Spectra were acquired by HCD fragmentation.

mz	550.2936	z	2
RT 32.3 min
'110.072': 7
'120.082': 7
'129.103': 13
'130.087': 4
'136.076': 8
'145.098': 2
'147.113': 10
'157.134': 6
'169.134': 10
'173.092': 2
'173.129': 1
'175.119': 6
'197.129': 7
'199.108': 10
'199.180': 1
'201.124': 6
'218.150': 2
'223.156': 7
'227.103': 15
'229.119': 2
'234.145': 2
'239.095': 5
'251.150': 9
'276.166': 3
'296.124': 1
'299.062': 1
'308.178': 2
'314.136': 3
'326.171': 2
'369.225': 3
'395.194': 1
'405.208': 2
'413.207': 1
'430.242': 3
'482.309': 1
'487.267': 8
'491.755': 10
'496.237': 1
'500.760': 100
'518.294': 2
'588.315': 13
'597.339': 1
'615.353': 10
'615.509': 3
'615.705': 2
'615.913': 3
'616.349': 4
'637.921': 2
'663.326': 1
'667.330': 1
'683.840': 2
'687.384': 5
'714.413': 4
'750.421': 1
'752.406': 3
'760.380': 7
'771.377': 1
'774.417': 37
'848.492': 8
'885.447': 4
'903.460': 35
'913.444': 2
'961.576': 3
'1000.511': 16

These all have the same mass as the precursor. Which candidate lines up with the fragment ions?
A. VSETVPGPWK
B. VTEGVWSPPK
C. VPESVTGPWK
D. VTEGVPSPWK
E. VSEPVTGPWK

(C)

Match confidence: 0.99
Fragment ions: 147.113: y(1), 430.242: y(3), 487.267: y(4), 588.315: y(5), 687.384: y(6), 774.417: y(7), 903.460: y(8), 1000.511: y(9), 500.760: y(9)++, 197.129: b(2), 326.171: b(3), 413.207: b(4), 129.103: y(1)-H2O, 130.087: y(1)-NH3, 885.447: y(8)-H2O, 491.755: y(9)-H2O++, 395.194: b(4)-H2O, 169.134: a(2), 173.129: int VT-CO, 199.108: int PE-CO, 201.124: int VT, 227.103: int PE, 296.124: int PES-H2O, 314.136: int PES